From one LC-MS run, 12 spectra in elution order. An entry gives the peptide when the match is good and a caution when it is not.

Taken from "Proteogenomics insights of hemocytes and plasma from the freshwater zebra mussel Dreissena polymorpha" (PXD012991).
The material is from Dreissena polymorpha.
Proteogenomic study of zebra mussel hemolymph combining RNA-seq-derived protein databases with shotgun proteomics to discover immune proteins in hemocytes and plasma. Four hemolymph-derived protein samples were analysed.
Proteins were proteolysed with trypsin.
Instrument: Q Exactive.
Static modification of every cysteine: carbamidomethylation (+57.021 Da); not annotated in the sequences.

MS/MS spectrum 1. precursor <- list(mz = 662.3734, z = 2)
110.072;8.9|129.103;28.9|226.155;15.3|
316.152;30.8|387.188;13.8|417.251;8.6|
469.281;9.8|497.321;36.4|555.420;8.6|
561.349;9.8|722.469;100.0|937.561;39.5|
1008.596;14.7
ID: SDIASQPKPKPR - high
Monoisotopic mass: 1322.7306 Da
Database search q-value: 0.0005
Interpreted peaks: 722.469 = y6, 937.561 = y8, 497.321 = y4, 316.152 = b3, 226.155 = PK internal, 1008.596 = y9, 387.188 = b4, 469.281 = y8++, 561.349 = y10++, 417.251 = y7-NH3++

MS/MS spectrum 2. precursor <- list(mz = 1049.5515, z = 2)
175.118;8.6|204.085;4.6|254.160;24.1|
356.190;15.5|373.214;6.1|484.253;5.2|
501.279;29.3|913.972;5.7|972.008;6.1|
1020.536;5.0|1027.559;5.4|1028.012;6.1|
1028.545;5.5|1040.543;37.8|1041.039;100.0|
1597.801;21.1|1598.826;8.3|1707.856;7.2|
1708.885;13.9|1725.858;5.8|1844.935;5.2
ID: unassigned

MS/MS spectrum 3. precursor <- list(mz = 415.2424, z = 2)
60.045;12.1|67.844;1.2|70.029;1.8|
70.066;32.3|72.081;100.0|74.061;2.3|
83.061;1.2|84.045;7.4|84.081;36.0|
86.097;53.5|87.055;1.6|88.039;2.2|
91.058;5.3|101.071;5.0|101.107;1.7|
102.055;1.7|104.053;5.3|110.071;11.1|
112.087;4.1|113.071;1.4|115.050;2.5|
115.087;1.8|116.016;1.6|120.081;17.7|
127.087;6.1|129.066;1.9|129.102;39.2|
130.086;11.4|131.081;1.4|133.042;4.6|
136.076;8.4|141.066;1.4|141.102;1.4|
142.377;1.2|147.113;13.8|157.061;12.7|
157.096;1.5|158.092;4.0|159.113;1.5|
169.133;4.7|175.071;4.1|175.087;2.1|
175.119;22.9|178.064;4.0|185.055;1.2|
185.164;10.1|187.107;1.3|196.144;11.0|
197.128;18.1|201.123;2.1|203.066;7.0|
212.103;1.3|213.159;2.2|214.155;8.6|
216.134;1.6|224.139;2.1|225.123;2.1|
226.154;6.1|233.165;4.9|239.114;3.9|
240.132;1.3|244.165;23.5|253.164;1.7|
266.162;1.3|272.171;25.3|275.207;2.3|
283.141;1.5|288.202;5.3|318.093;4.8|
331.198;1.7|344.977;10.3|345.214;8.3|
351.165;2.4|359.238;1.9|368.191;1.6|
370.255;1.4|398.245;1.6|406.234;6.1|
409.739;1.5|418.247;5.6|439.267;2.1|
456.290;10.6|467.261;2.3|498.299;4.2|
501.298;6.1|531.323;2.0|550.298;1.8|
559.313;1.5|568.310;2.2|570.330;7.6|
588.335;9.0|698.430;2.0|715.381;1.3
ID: QLSGVTPK - moderate
Interpreted peaks: 72.081 = Imm-V, 86.097 = Imm-L/I, 129.102 = y1-H2O, 84.081 = Imm-K-NH3, 70.066 = Imm-P, 244.165 = y2, 147.113 = y1, 60.045 = Imm-S, 130.086 = y1-NH3, 588.335 = y6, 214.155 = a2, 345.214 = y3, 570.330 = y6-H2O, 84.045 = Imm-Q-NH3, 226.154 = y2-H2O, 406.234 = precursor-H2O++, 501.298 = y5, 101.071 = a1, 467.261 = b5-H2O, 74.061 = Imm-T, 568.310 = b6-H2O, 201.123 = LS internal, 224.139 = b2-H2O, 225.123 = b2-NH3, 101.107 = Imm-K, 368.191 = b4-H2O, 157.096 = GV internal

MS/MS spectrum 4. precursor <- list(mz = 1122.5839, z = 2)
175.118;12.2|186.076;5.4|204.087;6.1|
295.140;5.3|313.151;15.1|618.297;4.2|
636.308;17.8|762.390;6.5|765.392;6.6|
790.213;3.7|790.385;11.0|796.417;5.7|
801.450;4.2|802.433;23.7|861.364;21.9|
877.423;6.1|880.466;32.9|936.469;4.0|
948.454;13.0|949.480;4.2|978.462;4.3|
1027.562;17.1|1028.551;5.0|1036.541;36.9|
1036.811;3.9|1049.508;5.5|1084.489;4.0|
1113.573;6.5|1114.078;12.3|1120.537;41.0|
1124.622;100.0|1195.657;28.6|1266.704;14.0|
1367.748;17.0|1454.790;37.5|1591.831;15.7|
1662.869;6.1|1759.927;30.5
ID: TAPSQPAHSTAAPPKPTGMGAIR - very high
Monoisotopic mass: 2243.1481 Da
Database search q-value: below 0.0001
From protein: PDZ and LIM domain protein Zasp (DPMN_030916, A0A9D4RGT9)
Interpreted peaks: 1124.622 = y11, 1120.537 = b12, 1454.790 = y15, 1036.541 = y21++, 880.466 = y18++, 1759.927 = y18, 1195.657 = y12, 802.433 = y8, 636.308 = b7-NH3, 1027.562 = y10, 1367.748 = y14, 1591.831 = y16, 313.151 = PSQ internal, 1266.704 = y13, 1114.078 = precursor-NH3++, 175.118 = y1, 790.385 = b8, 1113.573 = precursor-H2O++, 762.390 = a8, 877.423 = b9, 1662.869 = y17, 796.417 = y16++, 1049.508 = b11, 295.140 = PSQ-H2O internal, 978.462 = b10, 618.297 = PSQPAH internal

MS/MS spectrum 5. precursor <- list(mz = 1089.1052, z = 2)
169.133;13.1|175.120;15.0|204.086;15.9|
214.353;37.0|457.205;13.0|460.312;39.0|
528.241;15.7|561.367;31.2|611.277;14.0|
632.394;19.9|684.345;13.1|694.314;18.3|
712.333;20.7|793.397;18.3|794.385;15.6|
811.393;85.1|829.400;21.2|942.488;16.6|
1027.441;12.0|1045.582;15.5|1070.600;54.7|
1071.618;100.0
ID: unidentified

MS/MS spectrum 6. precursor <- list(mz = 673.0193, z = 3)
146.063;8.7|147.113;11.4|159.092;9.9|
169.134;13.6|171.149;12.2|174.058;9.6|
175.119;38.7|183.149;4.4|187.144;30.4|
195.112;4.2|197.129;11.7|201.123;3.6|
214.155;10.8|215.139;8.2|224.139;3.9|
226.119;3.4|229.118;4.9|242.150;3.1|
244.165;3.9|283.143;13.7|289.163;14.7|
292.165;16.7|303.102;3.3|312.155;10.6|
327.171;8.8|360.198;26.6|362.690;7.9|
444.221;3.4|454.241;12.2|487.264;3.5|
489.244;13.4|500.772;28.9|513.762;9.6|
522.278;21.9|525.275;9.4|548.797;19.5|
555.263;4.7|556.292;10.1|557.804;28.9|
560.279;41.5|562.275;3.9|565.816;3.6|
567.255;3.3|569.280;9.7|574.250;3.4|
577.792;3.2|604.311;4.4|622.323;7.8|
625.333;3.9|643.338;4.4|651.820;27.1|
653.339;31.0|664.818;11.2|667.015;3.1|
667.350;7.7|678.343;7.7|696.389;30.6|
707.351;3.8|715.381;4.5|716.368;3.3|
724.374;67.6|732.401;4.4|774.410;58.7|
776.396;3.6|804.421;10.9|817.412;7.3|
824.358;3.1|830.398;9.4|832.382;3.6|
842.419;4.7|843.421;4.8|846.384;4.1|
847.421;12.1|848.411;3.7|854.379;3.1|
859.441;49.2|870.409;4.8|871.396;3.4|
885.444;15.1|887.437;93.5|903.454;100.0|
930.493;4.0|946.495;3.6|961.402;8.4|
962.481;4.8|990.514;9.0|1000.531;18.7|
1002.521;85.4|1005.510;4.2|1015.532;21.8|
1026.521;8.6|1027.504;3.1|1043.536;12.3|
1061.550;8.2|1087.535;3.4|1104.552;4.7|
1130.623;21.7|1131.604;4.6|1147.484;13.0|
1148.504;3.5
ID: RPAEAQAYKVETIAEGQR - very high
Monoisotopic mass: 2016.0389 Da
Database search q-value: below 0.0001
From protein: Band 7 domain-containing protein (DPMN_008457, A0A9D4RZP2)
Interpreted peaks: 903.454 = y8, 887.437 = b8, 1002.521 = y9, 724.374 = b7, 774.410 = y7, 859.441 = a8, 560.279 = y5, 175.119 = y1, 653.339 = b6, 187.144 = TI-CO internal, 557.804 = b10++, 360.198 = y3, 1015.532 = b9, 1130.623 = y10, 548.797 = b10-H2O++, 292.165 = YK internal, 885.444 = y8-H2O, 489.244 = y4, 454.241 = b4, 197.129 = TI-H2O internal, 525.275 = b5, 327.171 = b6++, 215.139 = TI internal, 362.690 = b7++, 622.323 = b11++, 667.350 = precursor-NH3+++, 229.118 = VE internal, 870.409 = b8-NH3, 707.351 = b7-NH3, 201.123 = VE-CO internal, 565.816 = y10++, 444.221 = b8++, 667.015 = precursor-H2O+++

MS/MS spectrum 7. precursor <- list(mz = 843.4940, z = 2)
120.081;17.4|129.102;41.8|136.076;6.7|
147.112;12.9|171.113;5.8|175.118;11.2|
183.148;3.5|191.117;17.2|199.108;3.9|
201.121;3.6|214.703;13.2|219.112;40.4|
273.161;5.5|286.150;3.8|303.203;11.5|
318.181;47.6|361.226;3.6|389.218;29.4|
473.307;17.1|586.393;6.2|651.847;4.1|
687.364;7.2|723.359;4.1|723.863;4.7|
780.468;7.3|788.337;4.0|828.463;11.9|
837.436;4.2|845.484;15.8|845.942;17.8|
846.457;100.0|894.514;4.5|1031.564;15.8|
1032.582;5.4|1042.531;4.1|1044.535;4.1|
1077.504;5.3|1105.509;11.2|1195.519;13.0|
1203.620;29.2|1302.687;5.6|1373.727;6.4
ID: no reliable match

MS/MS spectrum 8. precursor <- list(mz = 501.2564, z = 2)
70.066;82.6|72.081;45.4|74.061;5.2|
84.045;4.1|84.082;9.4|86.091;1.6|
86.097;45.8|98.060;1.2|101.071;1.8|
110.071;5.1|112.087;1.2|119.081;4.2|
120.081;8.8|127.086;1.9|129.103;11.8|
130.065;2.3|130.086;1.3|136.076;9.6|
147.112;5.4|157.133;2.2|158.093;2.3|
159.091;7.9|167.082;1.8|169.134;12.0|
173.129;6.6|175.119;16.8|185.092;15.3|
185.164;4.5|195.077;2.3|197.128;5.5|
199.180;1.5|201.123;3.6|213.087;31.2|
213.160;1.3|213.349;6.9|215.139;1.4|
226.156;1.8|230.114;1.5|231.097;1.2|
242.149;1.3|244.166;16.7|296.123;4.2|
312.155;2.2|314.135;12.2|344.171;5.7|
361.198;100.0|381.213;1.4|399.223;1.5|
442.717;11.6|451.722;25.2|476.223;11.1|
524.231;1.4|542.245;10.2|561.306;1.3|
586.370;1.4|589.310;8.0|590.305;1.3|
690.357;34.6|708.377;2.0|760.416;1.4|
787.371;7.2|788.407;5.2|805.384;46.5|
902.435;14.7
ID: VPDERTER - low
Interpreted peaks: 70.066 = Imm-P, 805.384 = y6, 72.081 = Imm-V, 690.357 = y5, 213.087 = PD internal, 451.722 = y7++, 175.119 = y1, 185.092 = PD-CO internal, 902.435 = y7, 169.134 = a2, 442.717 = y7-H2O++, 787.371 = y6-H2O, 197.128 = b2, 74.061 = Imm-T, 84.045 = Imm-E-H2O, 158.093 = y1-NH3, 312.155 = b3, 561.306 = y4, 112.087 = Imm-R-NH3, 231.097 = TE internal

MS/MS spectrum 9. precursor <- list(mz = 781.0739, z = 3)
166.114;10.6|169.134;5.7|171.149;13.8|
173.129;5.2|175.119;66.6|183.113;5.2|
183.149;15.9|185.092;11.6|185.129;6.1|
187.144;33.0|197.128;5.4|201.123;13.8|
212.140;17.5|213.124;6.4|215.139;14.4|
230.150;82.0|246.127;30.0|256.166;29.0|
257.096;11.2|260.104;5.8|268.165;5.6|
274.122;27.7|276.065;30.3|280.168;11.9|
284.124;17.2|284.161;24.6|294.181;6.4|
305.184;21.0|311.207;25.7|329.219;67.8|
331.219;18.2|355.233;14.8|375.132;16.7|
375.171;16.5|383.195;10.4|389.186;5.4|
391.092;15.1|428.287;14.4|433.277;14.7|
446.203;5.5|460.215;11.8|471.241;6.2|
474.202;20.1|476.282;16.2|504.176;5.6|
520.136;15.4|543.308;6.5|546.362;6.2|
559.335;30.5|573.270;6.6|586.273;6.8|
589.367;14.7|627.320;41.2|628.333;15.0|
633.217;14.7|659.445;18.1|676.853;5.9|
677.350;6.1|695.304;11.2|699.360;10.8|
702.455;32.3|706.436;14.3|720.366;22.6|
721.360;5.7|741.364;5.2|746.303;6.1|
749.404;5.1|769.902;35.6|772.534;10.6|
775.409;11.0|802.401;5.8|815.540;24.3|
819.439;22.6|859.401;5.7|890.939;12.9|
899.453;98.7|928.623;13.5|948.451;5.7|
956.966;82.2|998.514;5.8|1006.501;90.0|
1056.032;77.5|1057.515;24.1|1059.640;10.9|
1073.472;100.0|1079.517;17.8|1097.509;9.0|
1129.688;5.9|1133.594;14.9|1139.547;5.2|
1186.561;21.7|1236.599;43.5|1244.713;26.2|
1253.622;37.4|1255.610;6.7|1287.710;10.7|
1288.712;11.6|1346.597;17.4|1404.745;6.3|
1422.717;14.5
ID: no reliable match

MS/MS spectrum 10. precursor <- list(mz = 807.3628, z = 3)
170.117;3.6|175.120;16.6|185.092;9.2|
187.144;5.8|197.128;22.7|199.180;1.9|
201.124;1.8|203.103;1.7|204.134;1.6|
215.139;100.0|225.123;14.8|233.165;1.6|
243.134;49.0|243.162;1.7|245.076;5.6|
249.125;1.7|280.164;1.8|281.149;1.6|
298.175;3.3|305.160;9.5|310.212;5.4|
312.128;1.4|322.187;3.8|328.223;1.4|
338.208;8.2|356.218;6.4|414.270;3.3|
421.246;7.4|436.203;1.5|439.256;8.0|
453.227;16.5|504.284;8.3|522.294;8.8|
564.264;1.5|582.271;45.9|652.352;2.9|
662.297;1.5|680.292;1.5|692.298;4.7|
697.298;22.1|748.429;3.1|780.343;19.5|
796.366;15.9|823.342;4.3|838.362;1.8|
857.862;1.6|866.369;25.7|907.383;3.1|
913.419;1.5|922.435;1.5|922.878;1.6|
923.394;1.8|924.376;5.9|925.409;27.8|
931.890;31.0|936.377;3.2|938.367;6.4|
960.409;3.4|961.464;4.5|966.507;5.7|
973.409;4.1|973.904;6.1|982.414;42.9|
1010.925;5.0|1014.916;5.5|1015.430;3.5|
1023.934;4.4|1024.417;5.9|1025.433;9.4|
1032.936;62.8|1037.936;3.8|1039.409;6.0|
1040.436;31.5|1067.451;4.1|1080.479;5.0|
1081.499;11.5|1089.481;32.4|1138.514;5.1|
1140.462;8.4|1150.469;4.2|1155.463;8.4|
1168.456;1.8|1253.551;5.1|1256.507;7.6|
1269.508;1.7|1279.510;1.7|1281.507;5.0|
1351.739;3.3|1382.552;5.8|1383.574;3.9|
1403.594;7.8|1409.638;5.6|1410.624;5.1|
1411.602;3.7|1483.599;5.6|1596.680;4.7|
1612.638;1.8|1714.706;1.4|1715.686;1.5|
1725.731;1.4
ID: ELLTTMGDRFTDDEVDEMFR - very high
Monoisotopic mass: 2419.0672 Da
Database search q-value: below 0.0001
From protein: EF-hand domain-containing protein (DPMN_084397, A0A9D3YE82)
Interpreted peaks: 215.139 = a2, 1032.936 = y17++, 243.134 = b2, 582.271 = y4, 982.414 = y16++, 1089.481 = y18++, 1040.436 = y8, 931.890 = y15++, 925.409 = y7, 866.369 = y14++, 697.298 = y5, 780.343 = y12++, 175.120 = y1, 453.227 = y3, 796.366 = y6, 225.123 = b2-H2O, 305.160 = y2-NH3, 185.092 = TT-H2O internal, 1155.463 = y9, 338.208 = b3-H2O, 439.256 = b4-H2O, 1256.507 = y10, 356.218 = b3, 973.904 = y16-NH3++, 1024.417 = y17-NH3++, 245.076 = DE internal, 1080.479 = y18-H2O++, 1023.934 = y17-H2O++, 973.409 = y16-H2O++, 322.187 = y2, 249.125 = FT internal, 203.103 = TT internal, 857.862 = y14-NH3++, 922.878 = y15-H2O++, 564.264 = y4-H2O, 436.203 = y3-NH3, 1714.706 = y14-NH3, 328.223 = a3

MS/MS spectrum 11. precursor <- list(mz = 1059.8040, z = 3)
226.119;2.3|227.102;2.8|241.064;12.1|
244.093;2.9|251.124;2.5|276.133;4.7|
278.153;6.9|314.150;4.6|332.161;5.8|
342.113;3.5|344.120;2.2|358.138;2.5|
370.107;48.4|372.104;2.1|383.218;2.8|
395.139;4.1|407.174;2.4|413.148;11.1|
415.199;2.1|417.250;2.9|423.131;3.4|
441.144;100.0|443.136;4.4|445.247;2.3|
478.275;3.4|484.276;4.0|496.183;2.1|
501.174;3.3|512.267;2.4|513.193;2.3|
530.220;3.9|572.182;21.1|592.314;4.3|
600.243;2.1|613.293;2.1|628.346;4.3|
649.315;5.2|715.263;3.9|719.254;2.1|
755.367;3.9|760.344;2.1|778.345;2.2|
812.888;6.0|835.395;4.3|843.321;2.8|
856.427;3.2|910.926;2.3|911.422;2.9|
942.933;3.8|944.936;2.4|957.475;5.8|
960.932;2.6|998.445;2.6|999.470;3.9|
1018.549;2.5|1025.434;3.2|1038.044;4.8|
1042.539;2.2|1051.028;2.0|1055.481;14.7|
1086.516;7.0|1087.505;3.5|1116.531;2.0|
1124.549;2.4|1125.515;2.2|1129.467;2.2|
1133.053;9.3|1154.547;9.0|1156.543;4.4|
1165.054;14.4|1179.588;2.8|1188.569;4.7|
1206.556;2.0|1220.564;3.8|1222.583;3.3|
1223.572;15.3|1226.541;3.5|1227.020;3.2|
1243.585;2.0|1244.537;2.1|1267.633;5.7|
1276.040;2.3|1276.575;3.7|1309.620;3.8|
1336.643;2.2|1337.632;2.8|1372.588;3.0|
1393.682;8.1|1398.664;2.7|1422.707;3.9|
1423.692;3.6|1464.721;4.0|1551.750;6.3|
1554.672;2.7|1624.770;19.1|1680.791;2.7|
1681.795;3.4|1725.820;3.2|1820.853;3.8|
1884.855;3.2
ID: unassigned

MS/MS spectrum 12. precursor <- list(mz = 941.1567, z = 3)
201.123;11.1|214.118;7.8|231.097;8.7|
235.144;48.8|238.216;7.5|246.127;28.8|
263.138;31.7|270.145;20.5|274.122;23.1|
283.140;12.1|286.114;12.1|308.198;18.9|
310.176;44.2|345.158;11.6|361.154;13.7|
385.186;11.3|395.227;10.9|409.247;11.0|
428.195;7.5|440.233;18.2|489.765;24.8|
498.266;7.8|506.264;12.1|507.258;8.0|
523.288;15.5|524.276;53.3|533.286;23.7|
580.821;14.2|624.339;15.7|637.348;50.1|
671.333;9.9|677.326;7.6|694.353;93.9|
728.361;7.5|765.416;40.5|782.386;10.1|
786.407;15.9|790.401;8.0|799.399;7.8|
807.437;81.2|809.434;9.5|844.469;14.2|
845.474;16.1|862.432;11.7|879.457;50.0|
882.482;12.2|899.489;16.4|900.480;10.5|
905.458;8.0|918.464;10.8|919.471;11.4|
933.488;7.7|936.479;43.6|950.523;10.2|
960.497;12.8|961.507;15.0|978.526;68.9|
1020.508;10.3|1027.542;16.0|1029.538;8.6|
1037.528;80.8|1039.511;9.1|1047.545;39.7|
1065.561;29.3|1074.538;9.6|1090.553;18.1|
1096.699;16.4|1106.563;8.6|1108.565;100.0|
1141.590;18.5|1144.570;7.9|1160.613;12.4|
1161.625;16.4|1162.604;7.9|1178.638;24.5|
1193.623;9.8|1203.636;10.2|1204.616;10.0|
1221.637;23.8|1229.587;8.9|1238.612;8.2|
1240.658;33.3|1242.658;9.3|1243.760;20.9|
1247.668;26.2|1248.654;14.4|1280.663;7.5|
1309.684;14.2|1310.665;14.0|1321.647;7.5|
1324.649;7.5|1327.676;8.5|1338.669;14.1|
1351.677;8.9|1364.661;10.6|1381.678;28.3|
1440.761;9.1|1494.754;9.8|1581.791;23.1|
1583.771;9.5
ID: unidentified